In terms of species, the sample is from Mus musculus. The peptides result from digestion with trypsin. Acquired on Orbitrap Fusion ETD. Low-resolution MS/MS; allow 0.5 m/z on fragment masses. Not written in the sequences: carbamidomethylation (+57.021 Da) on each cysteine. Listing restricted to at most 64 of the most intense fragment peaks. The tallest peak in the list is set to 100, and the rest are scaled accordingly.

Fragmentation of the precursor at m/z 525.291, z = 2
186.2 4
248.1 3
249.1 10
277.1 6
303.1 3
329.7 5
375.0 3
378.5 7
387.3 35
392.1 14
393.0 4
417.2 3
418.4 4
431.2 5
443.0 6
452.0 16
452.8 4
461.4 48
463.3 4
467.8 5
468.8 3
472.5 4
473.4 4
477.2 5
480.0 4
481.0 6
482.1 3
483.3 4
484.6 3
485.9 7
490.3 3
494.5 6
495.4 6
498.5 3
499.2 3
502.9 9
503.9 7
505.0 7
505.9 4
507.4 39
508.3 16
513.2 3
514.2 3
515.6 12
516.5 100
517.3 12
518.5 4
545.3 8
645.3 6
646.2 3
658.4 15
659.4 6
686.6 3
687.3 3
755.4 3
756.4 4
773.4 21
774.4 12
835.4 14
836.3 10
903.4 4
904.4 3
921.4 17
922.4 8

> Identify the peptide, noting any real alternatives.
FEDLNKRK
Chance of being right: 99%
Alternatives: -

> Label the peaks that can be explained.
a2 249.1
b2 277.1
y2 303.1
y5 2+ 329.7
y6 2+ 387.3
b3 392.1
b3 isotope 393.0
y3 431.2
a4 477.2
p-H2O 2+ 516.5
y4 545.3
y5 658.4
y5 isotope 659.4
y6-H2O 755.4
y6-NH3 756.4
y6 773.4
y6 isotope 774.4
b7 903.4
b7 isotope 904.4

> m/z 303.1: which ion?
The ion y2 accounts for m/z 303.1: the last 2 residues (RK), charge 1+.